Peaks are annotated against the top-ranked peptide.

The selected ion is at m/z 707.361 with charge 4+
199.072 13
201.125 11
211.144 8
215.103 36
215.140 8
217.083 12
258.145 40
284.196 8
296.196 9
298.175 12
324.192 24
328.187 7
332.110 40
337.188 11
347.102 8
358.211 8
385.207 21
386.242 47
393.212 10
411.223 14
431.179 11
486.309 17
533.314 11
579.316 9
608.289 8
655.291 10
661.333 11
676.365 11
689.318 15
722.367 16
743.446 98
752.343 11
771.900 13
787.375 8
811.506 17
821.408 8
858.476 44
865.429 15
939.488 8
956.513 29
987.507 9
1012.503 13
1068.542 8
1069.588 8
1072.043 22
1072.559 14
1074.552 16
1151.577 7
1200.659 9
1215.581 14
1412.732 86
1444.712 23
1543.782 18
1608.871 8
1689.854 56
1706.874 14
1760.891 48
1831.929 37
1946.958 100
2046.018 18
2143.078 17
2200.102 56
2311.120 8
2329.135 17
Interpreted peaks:
722.367,y11++
771.900,y12++
1689.854,y13
1760.891,y14
1831.929,y15
1946.958,y16
2046.018,y17
2143.078,y18
1072.043,y18++
2200.102,y19
2329.135,y20
215.103,b2
328.187,b3
385.207,b4
2311.120,y20-H2O
284.196,int(LGI)
Candidate sequences:
1. DVLGIEGPVDAAFVC(+57.02)EDH(+57.02)HVVHIIK - 0.20
2. DVLGIEGPVDAAFVC(+57.02)EDHHVVH(+57.02)IIK - 0.20
3. DVLGIEGPVDAAFVC(+57.02)EDHH(+57.02)VVHIIK - 0.20
4. DVLGIEGPVDAAFVC(+57.02)ED(+57.02)HHVVHIIK - 0.05
Positional isomers that this scan does not fully resolve.
Precursor neutral mass: 2825.415 Da

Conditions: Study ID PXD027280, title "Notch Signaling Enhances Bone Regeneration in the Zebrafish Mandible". The specimen is from Danio rerio. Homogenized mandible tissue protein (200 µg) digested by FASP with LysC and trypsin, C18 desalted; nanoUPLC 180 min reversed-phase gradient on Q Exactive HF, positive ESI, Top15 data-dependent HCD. Sample conditions: material: regenerating mandible tissue. Enzyme used for proteolysis: trypsin. Recorded on Q Exactive HF. Charge deconvolution was applied to those fragments whose charge was readable.